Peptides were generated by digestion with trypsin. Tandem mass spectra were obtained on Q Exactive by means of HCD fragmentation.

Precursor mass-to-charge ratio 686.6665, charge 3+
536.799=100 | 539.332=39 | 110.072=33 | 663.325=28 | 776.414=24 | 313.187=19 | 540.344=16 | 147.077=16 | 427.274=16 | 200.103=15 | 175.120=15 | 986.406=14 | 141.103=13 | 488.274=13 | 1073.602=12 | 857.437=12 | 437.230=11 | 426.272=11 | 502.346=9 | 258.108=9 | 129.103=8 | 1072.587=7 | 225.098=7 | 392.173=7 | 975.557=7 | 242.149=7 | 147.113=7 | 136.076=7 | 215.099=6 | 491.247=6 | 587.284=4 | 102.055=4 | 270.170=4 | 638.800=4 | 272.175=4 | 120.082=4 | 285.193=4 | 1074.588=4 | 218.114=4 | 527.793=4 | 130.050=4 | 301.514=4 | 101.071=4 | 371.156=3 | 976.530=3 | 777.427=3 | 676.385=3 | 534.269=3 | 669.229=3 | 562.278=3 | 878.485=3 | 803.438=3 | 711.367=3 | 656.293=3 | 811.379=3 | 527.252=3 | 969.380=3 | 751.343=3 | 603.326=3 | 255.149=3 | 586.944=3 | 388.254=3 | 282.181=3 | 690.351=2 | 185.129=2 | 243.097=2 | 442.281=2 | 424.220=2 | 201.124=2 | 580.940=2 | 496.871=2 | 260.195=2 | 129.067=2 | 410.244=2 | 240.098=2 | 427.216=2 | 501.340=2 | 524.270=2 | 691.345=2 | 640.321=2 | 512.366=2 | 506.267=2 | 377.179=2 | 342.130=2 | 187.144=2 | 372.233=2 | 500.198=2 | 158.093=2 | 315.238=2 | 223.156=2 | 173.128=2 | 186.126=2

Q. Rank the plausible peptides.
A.
* WLHSMTDDPPTTHPPVAR (99%)

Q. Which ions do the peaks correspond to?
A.
536.799: y10++
539.332: y5
110.072: imm H
175.120: y1
986.406: b8
488.274: y9++
437.230: b3
1072.587: y10
225.098: HS internal
587.284: y16+++ isotope
270.170: y5++
272.175: a2
527.793: y10-H2O++
777.427: y7
676.385: y6
534.269: PPTTH internal
878.485: y8
811.379: y15++
586.944: y16+++
442.281: y4
524.270: b4
158.093: y1-NH3